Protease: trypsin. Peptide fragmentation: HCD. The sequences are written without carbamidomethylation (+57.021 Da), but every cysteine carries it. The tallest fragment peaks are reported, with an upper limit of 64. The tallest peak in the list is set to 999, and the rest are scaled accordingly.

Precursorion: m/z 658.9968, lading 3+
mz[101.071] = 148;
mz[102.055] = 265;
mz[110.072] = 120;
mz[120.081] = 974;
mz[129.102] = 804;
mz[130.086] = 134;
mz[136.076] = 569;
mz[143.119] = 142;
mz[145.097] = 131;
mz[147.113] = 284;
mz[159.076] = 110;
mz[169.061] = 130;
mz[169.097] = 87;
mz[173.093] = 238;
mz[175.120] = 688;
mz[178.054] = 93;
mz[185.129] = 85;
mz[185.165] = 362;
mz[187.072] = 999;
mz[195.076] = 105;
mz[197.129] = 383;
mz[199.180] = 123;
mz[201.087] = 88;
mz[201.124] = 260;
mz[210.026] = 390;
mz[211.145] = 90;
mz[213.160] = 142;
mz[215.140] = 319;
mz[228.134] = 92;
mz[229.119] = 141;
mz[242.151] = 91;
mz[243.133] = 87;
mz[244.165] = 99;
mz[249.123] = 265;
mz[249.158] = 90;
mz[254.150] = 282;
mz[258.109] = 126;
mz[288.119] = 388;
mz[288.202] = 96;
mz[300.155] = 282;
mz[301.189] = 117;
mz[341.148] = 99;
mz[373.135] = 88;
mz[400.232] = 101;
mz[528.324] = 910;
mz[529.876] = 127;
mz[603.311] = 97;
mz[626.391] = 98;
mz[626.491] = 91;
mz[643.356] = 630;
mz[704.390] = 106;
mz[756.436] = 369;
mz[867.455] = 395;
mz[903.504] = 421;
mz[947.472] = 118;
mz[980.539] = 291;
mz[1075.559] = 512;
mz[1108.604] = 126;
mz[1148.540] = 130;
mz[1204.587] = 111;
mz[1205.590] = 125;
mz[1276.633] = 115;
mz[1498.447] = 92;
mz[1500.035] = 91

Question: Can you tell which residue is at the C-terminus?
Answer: K (lysine).

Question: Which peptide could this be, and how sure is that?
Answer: EGLITADAEGDFIDARPGK - 99%

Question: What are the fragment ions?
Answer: a1 at 102.055, immonium F at 120.081, y1-H2O at 129.102, y1-NH3 at 130.086, y1 at 147.113, a2 at 159.076, b2-H2O at 169.061, b2 at 187.072, internal ADA at 258.109, internal TAD at 288.119, b3 at 300.155, y3 at 301.189, internal DAEG at 373.135, y5 at 528.324, y6 at 643.356, y7 at 756.436, y8 at 903.504, y10 at 1075.559, y11 at 1204.587, y11 iso1 at 1205.590

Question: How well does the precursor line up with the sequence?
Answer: The theoretical value, m/z 658.9971, yields a relative error of -0.4 ppm.